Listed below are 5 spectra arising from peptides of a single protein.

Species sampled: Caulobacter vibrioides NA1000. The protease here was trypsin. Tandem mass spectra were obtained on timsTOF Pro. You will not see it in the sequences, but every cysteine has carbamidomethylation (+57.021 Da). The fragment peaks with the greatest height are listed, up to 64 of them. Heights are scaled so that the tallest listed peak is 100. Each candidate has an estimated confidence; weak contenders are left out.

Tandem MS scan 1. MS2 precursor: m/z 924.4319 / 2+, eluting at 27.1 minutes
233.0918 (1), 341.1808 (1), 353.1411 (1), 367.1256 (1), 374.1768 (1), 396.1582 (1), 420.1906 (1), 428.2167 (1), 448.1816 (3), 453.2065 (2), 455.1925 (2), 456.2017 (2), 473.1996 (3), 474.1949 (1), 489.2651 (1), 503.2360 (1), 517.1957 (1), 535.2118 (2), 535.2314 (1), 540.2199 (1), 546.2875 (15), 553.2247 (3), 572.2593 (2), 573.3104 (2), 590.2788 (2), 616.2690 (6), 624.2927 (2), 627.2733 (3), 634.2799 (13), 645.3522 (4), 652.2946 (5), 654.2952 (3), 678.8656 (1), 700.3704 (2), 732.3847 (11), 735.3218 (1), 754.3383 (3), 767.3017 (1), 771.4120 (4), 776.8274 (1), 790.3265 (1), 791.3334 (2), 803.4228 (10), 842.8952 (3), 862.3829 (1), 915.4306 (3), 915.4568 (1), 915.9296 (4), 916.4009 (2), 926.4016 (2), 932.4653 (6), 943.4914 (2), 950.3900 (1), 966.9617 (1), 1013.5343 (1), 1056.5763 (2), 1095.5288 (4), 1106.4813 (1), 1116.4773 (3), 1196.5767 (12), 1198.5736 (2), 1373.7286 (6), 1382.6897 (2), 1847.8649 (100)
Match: YSGSASVTYEASVGDNLK (99%)
Peak assignments: b2-H2O 233.0918; b5-H2O 448.1816; y4 489.2651; b6-H2O 535.2118; y5 546.2875; b6 553.2247; y11-NH3^2 590.2788; a7 624.2927; b7-H2O 634.2799; y6 645.3522; b7 652.2946; y7 732.3847; b8-H2O 735.3218; y8 803.4228; y17^2 842.8952; parent-H2O^2 915.4306; parent-NH3^2 915.9296; b9 916.4009; y9 932.4653; y10 1095.5288; b11 1116.4773; y11 1196.5767; y13 1382.6897; parent 1847.8649
Likely co-fragmented peptide: GSAQEPGYLTAAQAASAPR, 2+, precursor 923.46. Ions: b5 473.1996; b7 627.2733; y7 700.3704; y8 771.4120; y10 943.4914; y11 1056.5763

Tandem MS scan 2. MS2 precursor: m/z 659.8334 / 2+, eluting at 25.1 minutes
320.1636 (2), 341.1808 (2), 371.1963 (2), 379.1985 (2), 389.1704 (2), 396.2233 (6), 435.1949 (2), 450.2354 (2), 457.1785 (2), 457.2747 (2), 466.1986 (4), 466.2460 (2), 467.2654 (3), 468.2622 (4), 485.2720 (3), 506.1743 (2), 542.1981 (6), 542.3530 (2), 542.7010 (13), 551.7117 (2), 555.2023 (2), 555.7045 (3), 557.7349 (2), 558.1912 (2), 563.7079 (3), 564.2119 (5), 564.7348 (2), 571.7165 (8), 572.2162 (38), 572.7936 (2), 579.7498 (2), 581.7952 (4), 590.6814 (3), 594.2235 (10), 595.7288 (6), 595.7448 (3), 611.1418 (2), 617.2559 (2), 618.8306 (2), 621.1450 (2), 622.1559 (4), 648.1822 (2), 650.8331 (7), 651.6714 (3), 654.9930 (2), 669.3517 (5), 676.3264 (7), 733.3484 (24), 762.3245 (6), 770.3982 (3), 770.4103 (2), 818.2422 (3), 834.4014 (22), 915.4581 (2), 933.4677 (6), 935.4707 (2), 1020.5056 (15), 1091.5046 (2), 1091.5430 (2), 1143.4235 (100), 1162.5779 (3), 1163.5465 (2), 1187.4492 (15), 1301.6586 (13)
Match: GVAASVTGPLM(+15.99)GDK (99%)
Peak assignments: a6 457.2747; y4 466.1986; b6-H2O 467.2654; b6 485.2720; y12-H2O^2 572.7936; y12^2 581.7952; parent-H2O^2 650.8331; y6 676.3264; y7 733.3484; y8-CH4SO 770.4103; y8 834.4014; y9-H2O 915.4581; y9 933.4677; y10 1020.5056; y11 1091.5430; y12 1162.5779

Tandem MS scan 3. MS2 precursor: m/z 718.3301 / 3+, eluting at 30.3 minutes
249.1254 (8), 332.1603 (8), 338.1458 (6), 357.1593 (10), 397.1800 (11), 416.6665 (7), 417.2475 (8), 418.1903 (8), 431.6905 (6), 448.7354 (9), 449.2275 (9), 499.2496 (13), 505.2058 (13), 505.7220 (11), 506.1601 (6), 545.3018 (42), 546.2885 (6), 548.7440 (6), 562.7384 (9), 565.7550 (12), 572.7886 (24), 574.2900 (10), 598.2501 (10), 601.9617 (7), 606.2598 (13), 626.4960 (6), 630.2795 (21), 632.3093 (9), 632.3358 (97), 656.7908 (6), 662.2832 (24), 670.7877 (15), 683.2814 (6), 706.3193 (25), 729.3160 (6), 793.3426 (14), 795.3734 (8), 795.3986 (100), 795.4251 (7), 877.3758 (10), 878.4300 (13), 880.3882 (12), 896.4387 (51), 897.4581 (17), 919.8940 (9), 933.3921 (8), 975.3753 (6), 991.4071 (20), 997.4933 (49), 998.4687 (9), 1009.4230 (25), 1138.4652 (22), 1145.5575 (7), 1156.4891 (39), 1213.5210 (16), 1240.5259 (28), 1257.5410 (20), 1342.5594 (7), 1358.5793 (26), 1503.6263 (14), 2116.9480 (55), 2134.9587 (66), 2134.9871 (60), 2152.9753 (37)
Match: NKDGTNYSEFTTYSQELR (99%)
Peak assignments: internal FT 249.1254; b7^2 397.1800; y3 417.2475; b8-H2O^2 431.6905; y7^2 448.7354; y8^2 499.2496; b9^2 505.2058; y4 545.3018; y9^2 572.7886; b6 630.2795; y5 632.3358; b12-H2O^2 670.7877; b7 793.3426; y6 795.3986; y7-H2O 878.4300; b8 880.3882; y7 896.4387; b16^2 933.3921; b9-H2O 991.4071; y8 997.4933; b9 1009.4230; b10-H2O 1138.4652; b10 1156.4891; b11-NH3 1240.5259; b11 1257.5410; b12 1358.5793; b13-H2O 1503.6263; parent 2152.9753

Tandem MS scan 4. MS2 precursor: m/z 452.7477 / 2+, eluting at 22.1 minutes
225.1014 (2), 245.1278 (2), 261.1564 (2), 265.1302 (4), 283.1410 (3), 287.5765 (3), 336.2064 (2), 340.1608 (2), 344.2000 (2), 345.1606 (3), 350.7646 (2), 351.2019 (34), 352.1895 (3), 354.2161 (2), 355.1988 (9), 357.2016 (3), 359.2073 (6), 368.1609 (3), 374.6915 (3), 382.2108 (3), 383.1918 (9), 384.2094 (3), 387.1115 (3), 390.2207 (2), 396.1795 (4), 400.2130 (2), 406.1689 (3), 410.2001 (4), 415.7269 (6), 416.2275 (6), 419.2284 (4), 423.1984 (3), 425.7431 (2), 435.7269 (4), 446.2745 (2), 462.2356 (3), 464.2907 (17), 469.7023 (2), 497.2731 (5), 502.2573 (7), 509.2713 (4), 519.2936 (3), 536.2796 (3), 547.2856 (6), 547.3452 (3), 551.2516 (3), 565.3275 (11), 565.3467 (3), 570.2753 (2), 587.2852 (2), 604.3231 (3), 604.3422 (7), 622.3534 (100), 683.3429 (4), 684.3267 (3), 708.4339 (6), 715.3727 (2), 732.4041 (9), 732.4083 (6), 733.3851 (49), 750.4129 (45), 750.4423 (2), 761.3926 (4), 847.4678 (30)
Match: GPQGTLFGK (99%)
Peak assignments: b3-H2O 265.1302; b3 283.1410; b4 340.1608; y3 351.2019; y8-NH3^2 415.7269; y8-NH3^2 13C 416.2275; internal GTLF 419.2284; b5-H2O 423.1984; y4-H2O 446.2745; y4 464.2907; internal PQGTL 497.2731; b6-H2O 536.2796; y5 565.3275; y6-H2O 604.3422; y6 622.3534; b7-H2O 683.3429; b7-NH3 684.3267; y7-H2O 732.4041; y7-NH3 733.3851; y7 750.4129; y8 847.4678

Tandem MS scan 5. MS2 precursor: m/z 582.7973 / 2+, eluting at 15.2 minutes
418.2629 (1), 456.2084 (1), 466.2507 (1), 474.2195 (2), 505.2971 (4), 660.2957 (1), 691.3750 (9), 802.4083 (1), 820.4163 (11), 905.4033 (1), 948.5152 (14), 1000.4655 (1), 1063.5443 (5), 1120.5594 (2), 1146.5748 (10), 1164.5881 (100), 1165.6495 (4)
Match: TDKEWSGTIK (99%)
Peak assignments: y4 418.2629; b4-H2O 456.2084; y8-NH3^2 466.2507; b4 474.2195; y5 505.2971; b5 660.2957; y6 691.3750; y7-H2O 802.4083; y7 820.4163; b8 905.4033; y8 948.5152; b9-H2O 1000.4655; y9 1063.5443; parent 1164.5881

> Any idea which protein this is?
TonB-dependent receptor (CCNA_03444, A0A0H3CDA5).

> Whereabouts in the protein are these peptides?
GPQGTLFGK (143-151), GVAASVTGPLMGDK (184-197), NKDGTNYSEFTTYSQELR (353-370), TDKEWSGTIK (543-552), YSGSASVTYEASVGDNLK (713-730).

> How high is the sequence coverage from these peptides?
That is 69 of 837 residues, so 8%.